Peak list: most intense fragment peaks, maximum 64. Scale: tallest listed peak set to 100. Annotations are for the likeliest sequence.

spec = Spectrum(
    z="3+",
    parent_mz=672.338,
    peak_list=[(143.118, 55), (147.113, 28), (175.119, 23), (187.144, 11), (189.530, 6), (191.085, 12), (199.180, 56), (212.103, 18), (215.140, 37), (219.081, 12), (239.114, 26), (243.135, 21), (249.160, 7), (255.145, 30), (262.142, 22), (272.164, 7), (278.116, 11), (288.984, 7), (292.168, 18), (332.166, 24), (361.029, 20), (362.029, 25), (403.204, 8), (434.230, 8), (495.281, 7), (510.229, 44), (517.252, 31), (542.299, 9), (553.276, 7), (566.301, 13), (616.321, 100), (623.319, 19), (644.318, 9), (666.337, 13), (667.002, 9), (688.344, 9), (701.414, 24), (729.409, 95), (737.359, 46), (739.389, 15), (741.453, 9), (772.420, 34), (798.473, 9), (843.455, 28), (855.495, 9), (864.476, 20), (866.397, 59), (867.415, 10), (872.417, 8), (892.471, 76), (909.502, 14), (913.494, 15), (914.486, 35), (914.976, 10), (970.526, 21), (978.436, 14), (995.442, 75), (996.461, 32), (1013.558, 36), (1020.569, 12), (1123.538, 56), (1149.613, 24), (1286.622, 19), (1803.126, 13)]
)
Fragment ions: 175.119 -> y1, 292.168 -> internal-YK, 332.166 -> b2, 510.229 -> y4, 517.252 -> b4, 553.276 -> y9-H2O(2+), 566.301 -> b9-H2O(2+), 616.321 -> b5, 623.319 -> y5, 666.337 -> parent-H2O(3+), 688.344 -> b11-NH3(2+), 701.414 -> a6, 729.409 -> b6, 737.359 -> y6, 864.476 -> a7, 866.397 -> y7, 892.471 -> b7, 978.436 -> y8-NH3, 995.442 -> y8, 1020.569 -> b8, 1123.538 -> y9, 1149.613 -> b9, 1286.622 -> y10
Suggested sequence: (+27.99)-RFNAVIYKEENLYGDR, 0.55

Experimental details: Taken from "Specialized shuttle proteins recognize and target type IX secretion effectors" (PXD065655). The sample is from Flavobacterium johnsoniae. Sample conditions: strain: CJ1827 (streptomycin-resistant derivative of ATCC 17061); material: cell lysate; medium: Casitone Yeast Extract (CYE); extract: anti-GFP co-immunoprecipitation after DSSO cross-linking. Proteins were cut into peptides with trypsin. Tandem mass spectra were obtained on Q Exactive Plus. Multiply charged fragments may be listed at their singly charged m/z, since the data were charge-deconvoluted.